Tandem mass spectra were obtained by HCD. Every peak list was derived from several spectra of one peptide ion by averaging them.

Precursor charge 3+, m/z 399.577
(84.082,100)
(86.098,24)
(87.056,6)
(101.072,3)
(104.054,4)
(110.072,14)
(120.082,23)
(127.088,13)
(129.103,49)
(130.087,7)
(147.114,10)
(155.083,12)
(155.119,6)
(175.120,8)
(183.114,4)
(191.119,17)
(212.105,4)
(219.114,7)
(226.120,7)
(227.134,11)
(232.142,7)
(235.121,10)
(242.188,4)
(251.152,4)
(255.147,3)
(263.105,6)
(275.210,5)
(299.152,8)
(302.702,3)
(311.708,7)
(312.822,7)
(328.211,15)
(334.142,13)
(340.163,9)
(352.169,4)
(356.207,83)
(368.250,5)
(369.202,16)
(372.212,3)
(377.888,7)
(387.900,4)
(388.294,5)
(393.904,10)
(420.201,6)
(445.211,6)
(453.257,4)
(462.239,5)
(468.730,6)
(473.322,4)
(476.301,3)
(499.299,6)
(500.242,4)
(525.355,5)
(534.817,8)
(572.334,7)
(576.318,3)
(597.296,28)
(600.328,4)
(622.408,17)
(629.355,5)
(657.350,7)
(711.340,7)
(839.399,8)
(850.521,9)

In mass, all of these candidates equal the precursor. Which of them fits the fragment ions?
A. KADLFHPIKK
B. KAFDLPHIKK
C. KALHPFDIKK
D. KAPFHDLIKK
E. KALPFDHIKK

Candidate B: KAFDLPHIKK. The counts of b and y ions that match are 7 for A, 11 for B, 5 for C, 5 for D and 6 for E.

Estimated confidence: 99%
Identified fragments: 84.08 = K-NH3 immonium, 129.10 = y1-H2O, 86.10 = L/I immonium, 120.08 = F immonium, 622.41 = y5, 110.07 = H immonium, 334.14 = int. AFD, 393.90 = precursor-NH3³⁺, 147.11 = y1, 850.52 = y7, 534.82 = y9²⁺, 130.09 = y1-NH3, 311.71 = y5²⁺, 499.30 = y8²⁺, 445.21 = b4-NH3, 525.36 = y4, 462.24 = b4, 388.29 = y3, 275.21 = y2, 368.25 = y6²⁺, 183.11 = b2-NH3, 476.30 = int. PHIK